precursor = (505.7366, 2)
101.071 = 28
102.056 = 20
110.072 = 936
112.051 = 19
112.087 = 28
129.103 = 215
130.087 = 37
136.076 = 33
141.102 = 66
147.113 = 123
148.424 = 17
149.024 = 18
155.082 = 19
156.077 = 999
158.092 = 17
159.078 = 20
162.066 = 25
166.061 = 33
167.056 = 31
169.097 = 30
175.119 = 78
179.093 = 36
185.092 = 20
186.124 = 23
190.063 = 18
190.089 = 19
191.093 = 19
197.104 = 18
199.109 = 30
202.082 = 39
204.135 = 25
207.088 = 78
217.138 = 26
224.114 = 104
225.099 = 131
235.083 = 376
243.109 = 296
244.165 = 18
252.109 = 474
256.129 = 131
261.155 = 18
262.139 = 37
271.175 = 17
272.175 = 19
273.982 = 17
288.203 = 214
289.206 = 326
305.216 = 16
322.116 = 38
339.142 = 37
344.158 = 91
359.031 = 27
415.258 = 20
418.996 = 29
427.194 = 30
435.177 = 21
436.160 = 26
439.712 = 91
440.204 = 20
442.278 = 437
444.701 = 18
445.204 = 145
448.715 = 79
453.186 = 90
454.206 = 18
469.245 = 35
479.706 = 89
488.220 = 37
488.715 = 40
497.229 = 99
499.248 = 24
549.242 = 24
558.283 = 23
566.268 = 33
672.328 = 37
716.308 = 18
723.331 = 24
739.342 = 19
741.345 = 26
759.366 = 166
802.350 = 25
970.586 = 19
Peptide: NHSNITTSH (99%)
PTMs: none
Theoretical neutral mass: 1009.4577 Da
Protein match: Biotin synthase (bioB, Q70JZ1)
Residues: 173-181
Taxon: Bacillus amyloliquefaciens
Observed mass: 1009.459 Da
Peptide ends: one end was not made by the enzyme
Assigned peaks: immonium H = 110.072, y(1) = 156.077, int SN = 202.082, a(2) = 224.114, y(2)-H2O = 225.099, b(2)-NH3 = 235.083, y(2) = 243.109, b(2) = 252.109, b(3)-NH3 = 322.116, b(3) = 339.142, y(3) = 344.158, y(4)-H2O = 427.194, b(4)-H2O = 435.177, b(4)-NH3 = 436.160, y(8)-H2O++ = 439.712, y(8)-NH3++ = 440.204, y(4) = 445.204, y(8)++ = 448.715, b(4) = 453.186, parent-NH3++ = 497.229, b(5)-NH3 = 549.242, y(5) = 558.283, b(5) = 566.268, y(6) = 672.328, y(7) = 759.366

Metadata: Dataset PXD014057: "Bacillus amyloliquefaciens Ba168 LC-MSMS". The biological material was derived from Bacillus amyloliquefaciens. Sample conditions: strain: Ba168 (CGMCC 6462); material: culture supernatant proteins; medium: inorganic nitrogen medium (glucose, ammonium sulfate); time: 72 h; extract: ammonium sulfate precipitate, tryptic digest. The proteins underwent trypsin digestion. Acquired on Q Exactive.